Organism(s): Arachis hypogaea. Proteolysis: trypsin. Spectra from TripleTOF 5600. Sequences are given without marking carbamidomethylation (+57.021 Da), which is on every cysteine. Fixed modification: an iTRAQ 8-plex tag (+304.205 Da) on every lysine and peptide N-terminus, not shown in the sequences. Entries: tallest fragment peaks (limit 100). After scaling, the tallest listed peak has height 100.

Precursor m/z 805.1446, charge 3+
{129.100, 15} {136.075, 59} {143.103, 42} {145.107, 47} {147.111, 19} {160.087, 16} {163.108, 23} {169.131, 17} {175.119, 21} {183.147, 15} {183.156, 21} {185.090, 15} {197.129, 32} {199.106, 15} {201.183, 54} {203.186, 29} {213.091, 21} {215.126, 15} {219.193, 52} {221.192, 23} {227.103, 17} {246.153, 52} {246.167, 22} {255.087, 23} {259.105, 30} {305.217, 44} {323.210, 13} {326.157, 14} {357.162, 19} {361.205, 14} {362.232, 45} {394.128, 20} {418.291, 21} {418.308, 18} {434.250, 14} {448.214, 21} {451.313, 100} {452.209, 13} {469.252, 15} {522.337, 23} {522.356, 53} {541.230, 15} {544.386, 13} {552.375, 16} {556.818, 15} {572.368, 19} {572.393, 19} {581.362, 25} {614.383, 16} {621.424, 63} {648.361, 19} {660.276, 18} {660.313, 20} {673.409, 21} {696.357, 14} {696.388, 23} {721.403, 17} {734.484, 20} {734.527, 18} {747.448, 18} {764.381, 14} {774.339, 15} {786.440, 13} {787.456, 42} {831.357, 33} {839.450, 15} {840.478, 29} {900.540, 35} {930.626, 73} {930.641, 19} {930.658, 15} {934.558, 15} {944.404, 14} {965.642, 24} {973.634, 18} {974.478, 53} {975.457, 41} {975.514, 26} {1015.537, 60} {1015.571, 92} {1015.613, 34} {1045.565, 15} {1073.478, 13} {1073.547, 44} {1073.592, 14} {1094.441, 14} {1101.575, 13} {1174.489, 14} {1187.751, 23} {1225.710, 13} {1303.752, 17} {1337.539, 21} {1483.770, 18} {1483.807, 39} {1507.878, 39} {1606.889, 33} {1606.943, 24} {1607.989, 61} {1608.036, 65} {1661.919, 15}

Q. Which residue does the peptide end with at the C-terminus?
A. Lysine, K.

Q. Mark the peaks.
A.
y1 +K	451.31
y2 +A	522.36
y3 +V	621.42
y6 +PVI	930.63
b1 +G	362.23
b3 +PI	572.37
b4 +T	673.41
b5 +N	787.46
b6 +I	900.54
b7 +D	1015.57
b9 +PI	1225.71
b12 +GNS	1483.81
b14-H2O	1661.92
a3	544.39
internal GNS	259.11

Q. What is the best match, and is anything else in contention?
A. GPITNIDPIGNSPVIVAK (secure)

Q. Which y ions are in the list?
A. y1, y2, y3 and y6.

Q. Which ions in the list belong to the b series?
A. b1, b3, b4, b5, b6, b7, b9 and b12.

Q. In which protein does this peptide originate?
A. Hydroxyproline O-arabinosyltransferase-like domain-containing protein (Ahy_B06g085628, A0A444YV49), residues 210 to 227 (not unique: other genes encoding it, 1).